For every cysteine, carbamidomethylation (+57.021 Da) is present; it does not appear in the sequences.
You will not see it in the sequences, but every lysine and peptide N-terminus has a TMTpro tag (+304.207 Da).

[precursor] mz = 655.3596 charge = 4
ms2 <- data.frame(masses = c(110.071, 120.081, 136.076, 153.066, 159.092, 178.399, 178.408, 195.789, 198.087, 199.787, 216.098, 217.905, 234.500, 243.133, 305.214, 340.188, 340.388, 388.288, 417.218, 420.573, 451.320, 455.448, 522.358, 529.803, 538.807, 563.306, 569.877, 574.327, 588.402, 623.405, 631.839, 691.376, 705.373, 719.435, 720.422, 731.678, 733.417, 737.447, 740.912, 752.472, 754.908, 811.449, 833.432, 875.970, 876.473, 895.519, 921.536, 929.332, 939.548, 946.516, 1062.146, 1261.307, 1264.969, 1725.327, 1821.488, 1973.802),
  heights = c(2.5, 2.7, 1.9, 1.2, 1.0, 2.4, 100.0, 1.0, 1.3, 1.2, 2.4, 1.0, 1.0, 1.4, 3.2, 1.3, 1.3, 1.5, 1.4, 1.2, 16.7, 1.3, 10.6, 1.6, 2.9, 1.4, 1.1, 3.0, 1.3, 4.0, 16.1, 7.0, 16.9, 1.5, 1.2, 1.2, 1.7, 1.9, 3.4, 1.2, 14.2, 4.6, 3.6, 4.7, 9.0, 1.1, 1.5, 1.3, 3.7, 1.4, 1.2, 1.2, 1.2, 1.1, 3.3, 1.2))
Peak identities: 110.071 is Imm-H, 120.081 is Imm-F, 136.076 is Imm-Y, 198.087 is internal NT-H2O, 216.098 is internal NT, 243.133 is internal LE, 305.214 is tag ion, 451.320 is y1, 522.358 is y2, 529.803 is b7-H2O 2+, 538.807 is b7 2+, 574.327 is b8 2+, 588.402 is b3, 623.405 is y3, 631.839 is b9 2+, 705.373 is b10 2+, 719.435 is y4-H2O, 720.422 is y4-NH3, 737.447 is y4, 754.908 is b11 2+, 811.449 is b12 2+, 875.970 is b13 2+, 876.473 is b13 2+ M+1, 921.536 is b6-H2O, 939.548 is b6
Peptide: LLGYSTHADFVLEMNTAK
Confidence: 99%
Mods: only the fixed ones | Chemical formula: C106[13C]14H190N24[15N]4O34S | Monoisotopic mass: 2617.4071 Da | Share of listed intensity explained: 47% | Cleavages seen: 13 of 17 | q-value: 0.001 | Taxon: Homo sapiens | Observed mass: 2617.409 Da | Order not fixed by the main ion series: L1-G3, Y4-T6

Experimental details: Source species: Homo sapiens. The protease used was trypsin. The instrument in this experiment was Orbitrap Fusion Lumos; ions were fragmented by HCD.